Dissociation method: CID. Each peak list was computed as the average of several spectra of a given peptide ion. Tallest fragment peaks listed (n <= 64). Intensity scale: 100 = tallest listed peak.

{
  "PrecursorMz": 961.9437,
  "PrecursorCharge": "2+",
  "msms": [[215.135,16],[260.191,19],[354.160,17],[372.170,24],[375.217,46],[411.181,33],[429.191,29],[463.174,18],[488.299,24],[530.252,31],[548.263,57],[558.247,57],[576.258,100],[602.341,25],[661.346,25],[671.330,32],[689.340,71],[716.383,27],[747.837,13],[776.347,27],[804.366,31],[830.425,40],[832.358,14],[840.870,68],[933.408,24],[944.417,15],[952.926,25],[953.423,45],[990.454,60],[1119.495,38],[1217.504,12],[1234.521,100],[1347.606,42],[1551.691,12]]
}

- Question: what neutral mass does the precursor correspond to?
  Neutral mass = 2 × (m/z − 1.00728) = 1921.873 Da.

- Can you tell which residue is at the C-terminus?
  K, that is, lysine.

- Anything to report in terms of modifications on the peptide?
  Yes, it carries carbamidomethylation on C9.

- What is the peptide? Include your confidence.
  EIEGFIDEC[Carbamidomethyl]NNNLDLK
Est. probability: 99%

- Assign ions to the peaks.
  215.135: a2, 260.191: y2, 354.160: b3-18, 372.170: b3, 375.217: y3, 411.181: b4-18, 429.191: b4, 488.299: y4, 548.263: a5, 558.247: b5-18, 576.258: b5, 602.341: y5, 661.346: a6, 671.330: b6-18, 689.340: b6, 716.383: y6, 747.837: y12^2, 776.347: y13^2, 804.366: b7, 830.425: y7, 832.358: y14-17^2, 840.870: y14^2, 933.408: b8, 952.926: prec-18^2, 953.423: prec-17^2, 990.454: y8, 1119.495: y9, 1217.504: y10-17, 1234.521: y10, 1347.606: y11, 1551.691: y13

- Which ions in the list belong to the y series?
  y2, y3, y4, y5, y6, y7, y8, y9, y10, y11, y12, y13 and y14.

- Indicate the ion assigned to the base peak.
  It is y10 at m/z 1234.521: the last 10 residues (DECNNNLDLK), charge 1+.